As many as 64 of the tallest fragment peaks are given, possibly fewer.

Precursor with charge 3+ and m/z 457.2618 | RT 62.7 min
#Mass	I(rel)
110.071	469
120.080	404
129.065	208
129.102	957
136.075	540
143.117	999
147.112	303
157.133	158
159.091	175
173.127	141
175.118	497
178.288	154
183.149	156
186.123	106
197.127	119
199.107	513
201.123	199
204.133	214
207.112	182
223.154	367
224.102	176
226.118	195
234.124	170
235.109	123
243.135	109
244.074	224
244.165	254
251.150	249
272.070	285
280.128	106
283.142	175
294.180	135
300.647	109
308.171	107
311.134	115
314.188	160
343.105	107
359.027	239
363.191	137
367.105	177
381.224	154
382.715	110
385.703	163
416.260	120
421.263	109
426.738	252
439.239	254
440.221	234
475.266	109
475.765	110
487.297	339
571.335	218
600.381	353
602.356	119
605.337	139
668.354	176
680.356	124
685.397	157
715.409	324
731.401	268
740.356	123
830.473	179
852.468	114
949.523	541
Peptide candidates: {"[Carbamidomethyl]-LHLPHDLALQR": "very weak", "LH[Carbamidomethyl]LPHDLALQR": "very weak"}
The fragments leave the site open.
What each peak is (top candidate): 143.12 = a(1)+, 949.52 = y(8)+, 175.12 = y(1)+, 110.07 = Imm-H, 600.38 = y(5)+, 487.30 = y(4)+, 715.41 = y(6)+, 426.74 = y(7)++, 385.70 = b(6)++, 416.26 = y(3)+, 852.47 = y(7)+, 475.77 = y(8)++ M+1, 421.26 = b(3)+, 475.27 = y(8)++, 308.17 = b(2)+

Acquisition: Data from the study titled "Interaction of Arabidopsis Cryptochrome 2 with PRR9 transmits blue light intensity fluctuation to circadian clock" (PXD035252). In terms of species, the sample is from Arabidopsis thaliana. Two-week-old PRR9:PRR9-GFP seedlings, 5 h blue light; GFP-Trap immunoprecipitation, on-bead trypsin digestion; 20 cm EASY-Spray C18 nanoLC, 75 min gradient; Orbitrap Fusion Lumos DDA with HCD; Proteome Discoverer 2.4 with phosphorylation as variable modification. Experimental condition: genotype: PRR9:PRR9-GFP transgenic; material: seedlings; treatment: blue light 40 µmol m-2 s-1; time: 5 h blue light from ZT0 (ZT5); medium: MS medium with 3% sucrose; extract: GFP-Trap immunoprecipitation of PRR9-GFP, on-bead trypsin digest. Proteins were subjected to digestion with trypsin. Instrument and fragmentation method: Orbitrap Fusion Lumos, HCD.